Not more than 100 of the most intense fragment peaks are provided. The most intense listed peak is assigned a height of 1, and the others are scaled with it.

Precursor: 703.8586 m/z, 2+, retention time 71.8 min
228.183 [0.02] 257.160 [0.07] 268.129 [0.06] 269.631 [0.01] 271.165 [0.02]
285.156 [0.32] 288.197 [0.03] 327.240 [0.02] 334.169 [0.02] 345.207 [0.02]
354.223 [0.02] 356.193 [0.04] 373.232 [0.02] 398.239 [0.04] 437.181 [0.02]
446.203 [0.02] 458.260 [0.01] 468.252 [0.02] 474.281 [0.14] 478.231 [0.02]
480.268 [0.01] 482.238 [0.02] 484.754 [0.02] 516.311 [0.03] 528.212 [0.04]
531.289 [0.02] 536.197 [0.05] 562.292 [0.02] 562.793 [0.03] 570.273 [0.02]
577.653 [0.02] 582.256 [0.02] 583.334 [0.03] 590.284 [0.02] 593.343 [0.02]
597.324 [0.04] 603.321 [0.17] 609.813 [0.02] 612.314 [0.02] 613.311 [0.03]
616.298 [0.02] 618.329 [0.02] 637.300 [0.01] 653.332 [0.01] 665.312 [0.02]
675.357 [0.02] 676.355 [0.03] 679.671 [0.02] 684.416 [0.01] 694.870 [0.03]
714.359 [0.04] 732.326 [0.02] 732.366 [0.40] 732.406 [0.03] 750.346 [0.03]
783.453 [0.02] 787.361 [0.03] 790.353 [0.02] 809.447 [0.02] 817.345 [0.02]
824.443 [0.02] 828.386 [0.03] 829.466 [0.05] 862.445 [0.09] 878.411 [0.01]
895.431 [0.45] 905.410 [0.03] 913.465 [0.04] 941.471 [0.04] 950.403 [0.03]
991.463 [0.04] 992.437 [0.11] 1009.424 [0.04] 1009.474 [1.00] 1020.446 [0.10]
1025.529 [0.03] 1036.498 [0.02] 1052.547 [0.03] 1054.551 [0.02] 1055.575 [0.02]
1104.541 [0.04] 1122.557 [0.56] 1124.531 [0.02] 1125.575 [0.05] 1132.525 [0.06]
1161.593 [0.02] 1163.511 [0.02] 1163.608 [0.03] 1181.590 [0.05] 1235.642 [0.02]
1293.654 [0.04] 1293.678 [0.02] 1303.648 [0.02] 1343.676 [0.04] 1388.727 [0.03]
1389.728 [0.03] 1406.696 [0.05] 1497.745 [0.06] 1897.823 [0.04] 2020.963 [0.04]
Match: NGLINYEEWIR [99%]
Modified residues: none
Chemical formula: C64H95N17O19
Intensity explained: 60%
Bonds covered: 7 of 10
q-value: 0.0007
From protein: EF-hand domain-containing protein (EDS130_LOCUS12556, A0A814SP66)
Precursor neutral mass: 1405.703 Da
Stretches of unproven order: N1-G2, W9-R11
Fragment ions:
| m/z | ion |
|---|---|
| 257.160 | a3 |
| 268.129 | b3-NH3 |
| 285.156 | b3 |
| 398.239 | b4 |
| 474.281 | y3 |
| 536.197 | int. NYEE |
| 603.321 | y4 |
| 609.813 | y9-NH3^2 |
| 618.329 | y9^2 |
| 714.359 | y5-H2O |
| 732.366 | y5 |
| 787.361 | b7-NH3 |
| 878.411 | y6-NH3 |
| 895.431 | y6 |
| 991.463 | y7-H2O |
| 1009.474 | y7 |
| 1104.541 | y8-H2O |
| 1122.557 | y8 |
| 1235.642 | y9 |

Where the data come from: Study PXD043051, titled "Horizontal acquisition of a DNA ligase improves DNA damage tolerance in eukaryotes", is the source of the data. The biological source of the sample is Adineta vaga. Sample details: material: whole animal soluble protein extract. The enzyme used for digestion was trypsin. The instrument used was timsTOF Pro.